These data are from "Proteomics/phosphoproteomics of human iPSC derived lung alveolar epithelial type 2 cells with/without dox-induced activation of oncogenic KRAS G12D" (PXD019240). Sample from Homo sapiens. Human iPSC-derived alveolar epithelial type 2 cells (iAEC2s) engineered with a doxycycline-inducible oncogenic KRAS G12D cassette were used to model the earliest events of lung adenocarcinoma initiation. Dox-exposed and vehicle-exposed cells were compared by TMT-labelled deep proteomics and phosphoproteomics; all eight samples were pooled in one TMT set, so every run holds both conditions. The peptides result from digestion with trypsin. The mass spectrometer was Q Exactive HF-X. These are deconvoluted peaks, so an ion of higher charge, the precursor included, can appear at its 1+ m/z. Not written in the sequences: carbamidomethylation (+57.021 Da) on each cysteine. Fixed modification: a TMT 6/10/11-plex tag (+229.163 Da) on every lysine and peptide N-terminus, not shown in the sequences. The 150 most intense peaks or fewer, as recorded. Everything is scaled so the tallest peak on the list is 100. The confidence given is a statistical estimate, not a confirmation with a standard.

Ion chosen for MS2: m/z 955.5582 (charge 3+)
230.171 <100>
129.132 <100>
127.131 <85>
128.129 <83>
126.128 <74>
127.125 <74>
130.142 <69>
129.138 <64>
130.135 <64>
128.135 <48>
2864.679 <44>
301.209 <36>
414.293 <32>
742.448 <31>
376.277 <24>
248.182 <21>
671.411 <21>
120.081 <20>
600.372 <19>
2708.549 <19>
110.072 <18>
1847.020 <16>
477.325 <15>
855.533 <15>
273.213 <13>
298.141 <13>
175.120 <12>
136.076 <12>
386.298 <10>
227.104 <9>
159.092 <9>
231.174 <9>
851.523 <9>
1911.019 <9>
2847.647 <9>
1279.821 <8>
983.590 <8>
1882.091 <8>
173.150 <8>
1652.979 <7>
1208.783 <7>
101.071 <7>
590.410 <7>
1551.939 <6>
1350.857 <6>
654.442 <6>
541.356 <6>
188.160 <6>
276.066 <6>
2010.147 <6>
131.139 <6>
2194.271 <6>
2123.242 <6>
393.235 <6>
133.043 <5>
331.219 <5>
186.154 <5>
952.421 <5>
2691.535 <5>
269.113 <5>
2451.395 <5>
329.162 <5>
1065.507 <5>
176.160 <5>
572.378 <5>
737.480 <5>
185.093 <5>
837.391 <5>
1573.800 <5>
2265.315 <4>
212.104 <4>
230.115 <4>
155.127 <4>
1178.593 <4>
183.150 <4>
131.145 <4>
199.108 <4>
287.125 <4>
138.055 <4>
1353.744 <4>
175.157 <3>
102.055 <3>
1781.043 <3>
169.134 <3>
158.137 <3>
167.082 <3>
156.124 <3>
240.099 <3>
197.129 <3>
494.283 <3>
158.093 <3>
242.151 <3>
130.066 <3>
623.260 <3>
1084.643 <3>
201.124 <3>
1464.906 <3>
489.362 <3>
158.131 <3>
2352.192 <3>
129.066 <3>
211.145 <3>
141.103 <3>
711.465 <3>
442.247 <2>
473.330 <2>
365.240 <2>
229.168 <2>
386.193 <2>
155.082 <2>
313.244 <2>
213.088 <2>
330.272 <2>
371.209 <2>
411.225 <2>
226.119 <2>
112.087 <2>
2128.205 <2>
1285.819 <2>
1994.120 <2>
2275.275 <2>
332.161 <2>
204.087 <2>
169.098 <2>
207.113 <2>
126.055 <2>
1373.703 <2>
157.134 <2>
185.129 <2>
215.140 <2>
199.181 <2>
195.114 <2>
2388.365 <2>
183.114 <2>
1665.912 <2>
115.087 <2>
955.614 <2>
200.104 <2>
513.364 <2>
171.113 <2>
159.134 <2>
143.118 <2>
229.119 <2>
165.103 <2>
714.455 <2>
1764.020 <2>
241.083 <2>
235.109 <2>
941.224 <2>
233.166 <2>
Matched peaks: 376.277 (y1 +K), 477.325 (y2 +T), 590.410 (y3 +I), 737.480 (y4 +F), 851.523 (y5 +N), 1208.783 (y6 +K), 1279.821 (y7 +A), 1350.857 (y8 +A), 1464.906 (y9 +N), 1551.939 (y10 +S), 1652.979 (y11 +T), 1781.043 (y12 +Q), 1882.091 (y13 +T), 2010.147 (y14 +Q), 2123.242 (y15 +L), 2194.271 (y16 +A), 2265.315 (y17 +A), 2451.395 (y18 +W), 301.209 (b1 +A), 414.293 (b2 +I), 600.372 (b3 +W), 671.411 (b4 +A), 742.448 (b5 +A), 855.533 (b6 +L), 983.590 (b7 +Q), 1084.643 (b8 +T), 2128.205 (b16), 2275.275 (b17 +F), 2388.365 (b18 +I), 1764.020 (y12-NH3), 273.213 (a1), 386.298 (a2), 572.378 (a3), 714.455 (a5), 2864.679 (precursor), 157.134 (int AL-CO), 185.129 (int AL), 197.129 (int IT-H2O), 212.104 (int QT-H2O), 215.140 (int IT), 230.115 (int QT), 242.151 (int LQ), 329.162 (int WAA), 371.209 (int IWA), 442.247 (int IWAA), 101.071 (imm Q), 120.081 (imm F), 159.092 (imm W), 230.171 (cleaved tag), 126.128 (reporter), 127.125 (reporter), 127.131 (reporter), 128.129 (reporter), 128.135 (reporter), 129.132 (reporter), 129.138 (reporter), 130.135 (reporter), 130.142 (reporter), 131.139 (reporter), 131.145 (reporter), 231.174 (cleaved tag isotope)
Likeliest peptide: AIWAALQTQTSNAAKNFITK, probability 99%
Mods: only the fixed ones
Molecular formula: C122[13C]12H217N30[15N]3O35
Precursor mass error: -0.0 ppm
Cleavages seen: 19 of 19
Protein's organism: Homo sapiens